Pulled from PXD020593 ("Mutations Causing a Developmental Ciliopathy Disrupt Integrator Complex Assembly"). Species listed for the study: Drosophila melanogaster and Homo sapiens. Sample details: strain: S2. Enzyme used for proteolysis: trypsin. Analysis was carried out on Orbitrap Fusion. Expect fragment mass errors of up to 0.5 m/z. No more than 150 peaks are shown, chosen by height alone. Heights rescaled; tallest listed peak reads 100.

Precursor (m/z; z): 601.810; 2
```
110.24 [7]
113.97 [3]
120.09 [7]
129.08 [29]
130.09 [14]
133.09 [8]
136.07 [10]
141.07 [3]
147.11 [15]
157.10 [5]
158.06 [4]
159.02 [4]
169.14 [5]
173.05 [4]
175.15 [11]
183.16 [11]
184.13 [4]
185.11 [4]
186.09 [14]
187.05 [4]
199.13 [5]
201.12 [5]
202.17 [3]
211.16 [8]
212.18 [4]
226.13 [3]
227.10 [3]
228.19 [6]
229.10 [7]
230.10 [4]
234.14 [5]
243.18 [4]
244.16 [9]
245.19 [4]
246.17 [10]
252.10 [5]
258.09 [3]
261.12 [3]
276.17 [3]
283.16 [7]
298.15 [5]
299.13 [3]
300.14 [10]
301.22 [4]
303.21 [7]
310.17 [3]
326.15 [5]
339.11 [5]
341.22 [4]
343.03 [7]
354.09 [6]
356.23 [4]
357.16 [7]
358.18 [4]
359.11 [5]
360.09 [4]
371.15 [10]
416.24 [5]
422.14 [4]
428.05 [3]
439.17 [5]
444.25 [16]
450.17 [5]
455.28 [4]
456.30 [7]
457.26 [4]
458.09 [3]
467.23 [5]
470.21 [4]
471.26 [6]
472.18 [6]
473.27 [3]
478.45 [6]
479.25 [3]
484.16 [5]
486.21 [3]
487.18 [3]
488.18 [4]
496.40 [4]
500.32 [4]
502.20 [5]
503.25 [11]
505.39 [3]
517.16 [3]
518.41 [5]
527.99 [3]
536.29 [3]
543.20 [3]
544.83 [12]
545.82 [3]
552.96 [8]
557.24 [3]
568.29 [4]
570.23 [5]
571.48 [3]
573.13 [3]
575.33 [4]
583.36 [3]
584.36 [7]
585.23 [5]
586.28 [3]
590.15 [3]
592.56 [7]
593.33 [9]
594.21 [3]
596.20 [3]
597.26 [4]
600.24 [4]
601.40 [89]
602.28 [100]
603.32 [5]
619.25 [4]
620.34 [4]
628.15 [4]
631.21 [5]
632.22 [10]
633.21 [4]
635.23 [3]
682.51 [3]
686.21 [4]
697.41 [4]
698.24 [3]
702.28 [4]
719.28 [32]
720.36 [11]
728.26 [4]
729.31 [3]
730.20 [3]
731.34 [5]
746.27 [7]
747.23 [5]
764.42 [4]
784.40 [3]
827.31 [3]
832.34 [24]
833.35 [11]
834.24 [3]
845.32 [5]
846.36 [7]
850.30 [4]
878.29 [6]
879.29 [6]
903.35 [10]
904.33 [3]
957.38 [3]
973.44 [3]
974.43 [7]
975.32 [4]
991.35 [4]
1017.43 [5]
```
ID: ANNALSESIGAR, 0.99
Mods: none
Intensity explained: 20%
Bonds covered: 10 of 11
Residues whose order the peaks leave open: A1-N2
Fragment matches:
175.15	y1+
186.09	b2+
246.17	y2+
283.16	b3-NH3+
300.14	b3+
303.21	y3+
354.09	b4-NH3+
371.15	b4+
416.24	y4+
467.23	b5-NH3+
484.16	b5+
503.25	y5+
632.22	y6+
633.21	y6+ isotope
719.28	y7+
720.36	y7+ isotope
832.34	y8+
833.35	y8+ isotope
903.35	y9+
904.33	y9+ isotope
957.38	b10+
1017.43	y10+